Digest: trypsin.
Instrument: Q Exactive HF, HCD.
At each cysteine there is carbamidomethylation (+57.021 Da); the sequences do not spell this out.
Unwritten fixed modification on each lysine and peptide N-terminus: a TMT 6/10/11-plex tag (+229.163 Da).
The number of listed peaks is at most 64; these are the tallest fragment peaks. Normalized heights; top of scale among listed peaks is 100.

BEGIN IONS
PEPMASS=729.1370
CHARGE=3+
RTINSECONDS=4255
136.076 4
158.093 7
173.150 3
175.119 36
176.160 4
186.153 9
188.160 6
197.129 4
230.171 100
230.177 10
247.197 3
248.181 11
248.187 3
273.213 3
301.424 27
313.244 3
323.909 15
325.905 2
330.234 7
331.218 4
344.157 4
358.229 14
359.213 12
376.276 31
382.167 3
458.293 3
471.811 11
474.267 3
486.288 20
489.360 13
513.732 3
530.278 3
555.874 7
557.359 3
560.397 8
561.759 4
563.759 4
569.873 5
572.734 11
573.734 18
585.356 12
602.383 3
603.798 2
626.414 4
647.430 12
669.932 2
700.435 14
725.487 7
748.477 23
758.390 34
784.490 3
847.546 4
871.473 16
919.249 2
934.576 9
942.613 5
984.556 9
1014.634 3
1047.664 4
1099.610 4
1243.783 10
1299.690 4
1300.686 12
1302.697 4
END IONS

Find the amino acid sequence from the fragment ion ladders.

In neutral form, the 3+ precursor at m/z 729.1370 has a mass of 2184.389 Da.

Starting from water plus a proton (19.018), the y series reads from the C-terminus:
y1 376.276: +357.258 = K(+229.16)
y2 489.360: +113.084 = L/I
y3 560.397: +71.037 = A
y4 647.430: +87.033 = S
y5 748.477: +101.047 = T
y6 847.546: +99.069 = V
y7 934.576: +87.030 = S
y8 1047.664: +113.088 = L/I
y10 1243.783: +196.119 = a mass that would fit P + V
Gap from the last y ion to MH+: 941.61 = an unread stretch

Stepping through the b ions from the N-terminus, beginning from a proton (1.007):
b1 358.229: +357.222 = Q with the terminal +229.16
b2 486.288: +128.059 = Q
b3 585.356: +99.068 = V
b4 942.613: +357.257 = K(+229.16)

That gives QQVK{196.119}LSVTSALK; these steps do not settle the rest. Read L as L or I.

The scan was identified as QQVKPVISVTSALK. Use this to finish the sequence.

- PV: calculated 196.121, observed 196.119
Its calculated mass is 2184.381 Da, and the precursor gives 2184.389.

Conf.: 99%
Fragment annotation:
  230.171 cleaved tag
  330.234 a(1)
  358.229 b(1)
  376.276 y(1)
  458.293 a(2)
  471.811 b(4)^2
  486.288 b(2)
  489.360 y(2)
  557.359 a(3)
  560.397 y(3)
  569.873 b(6)^2
  585.356 b(3)
  626.414 b(7)^2
  647.430 y(4)
  669.932 b(8)^2
  748.477 y(5)
  847.546 y(6)
  934.576 y(7)
  942.613 b(4)
  1047.664 y(8)
  1243.783 y(10)